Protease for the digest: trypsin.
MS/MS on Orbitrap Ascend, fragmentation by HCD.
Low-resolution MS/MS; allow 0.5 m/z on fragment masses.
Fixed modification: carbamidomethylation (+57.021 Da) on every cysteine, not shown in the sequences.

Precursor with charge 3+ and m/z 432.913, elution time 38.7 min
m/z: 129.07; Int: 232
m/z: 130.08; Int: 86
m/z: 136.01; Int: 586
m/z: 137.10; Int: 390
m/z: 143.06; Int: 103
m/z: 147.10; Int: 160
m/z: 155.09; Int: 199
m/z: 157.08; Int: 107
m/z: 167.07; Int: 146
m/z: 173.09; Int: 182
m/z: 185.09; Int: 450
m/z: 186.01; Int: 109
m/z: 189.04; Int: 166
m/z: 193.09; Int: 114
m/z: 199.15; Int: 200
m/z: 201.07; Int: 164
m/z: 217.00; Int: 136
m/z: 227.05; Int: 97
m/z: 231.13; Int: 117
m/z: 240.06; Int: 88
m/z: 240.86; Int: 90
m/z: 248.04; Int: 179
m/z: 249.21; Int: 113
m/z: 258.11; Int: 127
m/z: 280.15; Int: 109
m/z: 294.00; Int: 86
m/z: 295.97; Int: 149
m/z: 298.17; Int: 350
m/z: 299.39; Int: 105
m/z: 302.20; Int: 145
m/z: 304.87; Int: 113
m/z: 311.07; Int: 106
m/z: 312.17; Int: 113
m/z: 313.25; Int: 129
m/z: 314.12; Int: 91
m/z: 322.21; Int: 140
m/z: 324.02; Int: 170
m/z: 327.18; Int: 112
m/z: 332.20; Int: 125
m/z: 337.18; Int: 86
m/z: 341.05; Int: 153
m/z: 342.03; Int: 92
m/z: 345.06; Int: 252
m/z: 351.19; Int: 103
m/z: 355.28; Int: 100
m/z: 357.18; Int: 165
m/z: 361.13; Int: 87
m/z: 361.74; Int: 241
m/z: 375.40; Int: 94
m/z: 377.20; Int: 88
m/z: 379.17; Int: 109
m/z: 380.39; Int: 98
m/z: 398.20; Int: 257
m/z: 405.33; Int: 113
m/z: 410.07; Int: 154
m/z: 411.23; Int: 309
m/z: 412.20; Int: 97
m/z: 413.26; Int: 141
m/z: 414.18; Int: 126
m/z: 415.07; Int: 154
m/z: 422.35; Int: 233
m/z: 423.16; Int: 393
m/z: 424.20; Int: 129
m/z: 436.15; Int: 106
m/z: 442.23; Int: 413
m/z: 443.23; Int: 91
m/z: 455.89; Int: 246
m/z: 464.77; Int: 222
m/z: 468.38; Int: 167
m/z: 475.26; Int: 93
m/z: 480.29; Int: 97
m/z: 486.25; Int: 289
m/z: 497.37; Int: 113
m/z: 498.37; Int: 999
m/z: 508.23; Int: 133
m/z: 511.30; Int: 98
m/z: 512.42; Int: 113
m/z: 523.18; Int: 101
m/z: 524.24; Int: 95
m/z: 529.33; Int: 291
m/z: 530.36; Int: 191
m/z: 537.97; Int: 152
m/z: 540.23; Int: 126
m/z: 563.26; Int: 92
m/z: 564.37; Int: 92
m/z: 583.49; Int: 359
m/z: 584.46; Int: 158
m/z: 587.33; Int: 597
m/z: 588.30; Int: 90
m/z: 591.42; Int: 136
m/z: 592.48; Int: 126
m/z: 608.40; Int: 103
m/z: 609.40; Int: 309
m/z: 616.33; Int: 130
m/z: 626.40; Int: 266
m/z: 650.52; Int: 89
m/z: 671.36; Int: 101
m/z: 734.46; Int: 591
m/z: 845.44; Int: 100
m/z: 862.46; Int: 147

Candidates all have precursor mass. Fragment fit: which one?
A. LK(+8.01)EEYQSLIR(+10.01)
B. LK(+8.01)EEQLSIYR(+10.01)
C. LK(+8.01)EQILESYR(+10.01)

Final answer: A, LK(+8.01)EEYQSLIR(+10.01). How many b and y ions does each candidate match? 13 for A, 8 for B and 8 for C.

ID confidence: 99%
Peaks accounted for: [(498.37, "y4"), (136.01, "immonium Y"), (185.09, "y1"), (298.17, "y2"), (411.23, "y3"), (626.40, "y5"), (167.07, "y1-H2O"), (508.23, "b4"), (280.15, "y2-H2O"), (379.17, "b3"), (351.19, "a3"), (671.36, "b5"), (480.29, "y4-H2O or a4"), (412.20, "y3 iso1")]